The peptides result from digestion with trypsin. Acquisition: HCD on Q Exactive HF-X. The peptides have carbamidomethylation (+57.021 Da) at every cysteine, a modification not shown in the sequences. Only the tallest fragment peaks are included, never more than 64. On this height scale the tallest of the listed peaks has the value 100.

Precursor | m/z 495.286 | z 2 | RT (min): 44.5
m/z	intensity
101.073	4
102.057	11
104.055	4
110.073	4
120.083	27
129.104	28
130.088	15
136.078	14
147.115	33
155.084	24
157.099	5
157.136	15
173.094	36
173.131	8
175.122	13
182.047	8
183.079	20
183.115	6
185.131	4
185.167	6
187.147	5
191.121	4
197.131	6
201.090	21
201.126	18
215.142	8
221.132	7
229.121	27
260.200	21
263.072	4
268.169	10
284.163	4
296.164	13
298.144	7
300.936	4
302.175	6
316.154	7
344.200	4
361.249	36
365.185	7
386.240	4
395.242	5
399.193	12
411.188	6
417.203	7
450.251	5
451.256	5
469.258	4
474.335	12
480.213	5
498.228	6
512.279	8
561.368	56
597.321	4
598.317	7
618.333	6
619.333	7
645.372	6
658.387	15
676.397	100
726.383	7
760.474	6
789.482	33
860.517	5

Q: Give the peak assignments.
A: 147.115 [y1 +K], 260.200 [y2 +L], 361.249 [y3 +T], 474.335 [y4 +I], 561.368 [y5 +S], 676.397 [y6 +D], 789.482 [y7 +L], 395.242 [y7++], 860.517 [y8 +A], 201.090 [b2 +EA], 129.104 [y1-H2O], 130.088 [y1-NH3], 658.387 [y6-H2O], 386.240 [y7-H2O++], 183.079 [b2-H2O], 296.164 [b3-H2O], 411.188 [b4-H2O], 498.228 [b5-H2O], 102.057 [a1], 173.094 [a2], 157.136 [AL-CO internal], 173.131 [SI-CO internal], 183.115 [SI-H2O internal], 185.131 [AL internal], 187.147 [IT-CO internal], 197.131 [IT-H2O internal], 201.126 [SI internal], 215.142 [IT internal], 229.121 [LD internal], 284.163 [SIT-H2O internal], 298.144 [LDS-H2O internal], 302.175 [SIT internal], 316.154 [LDS internal], 417.203 [DSIT internal]

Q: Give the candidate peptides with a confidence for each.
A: EALDSITLK
How sure: confident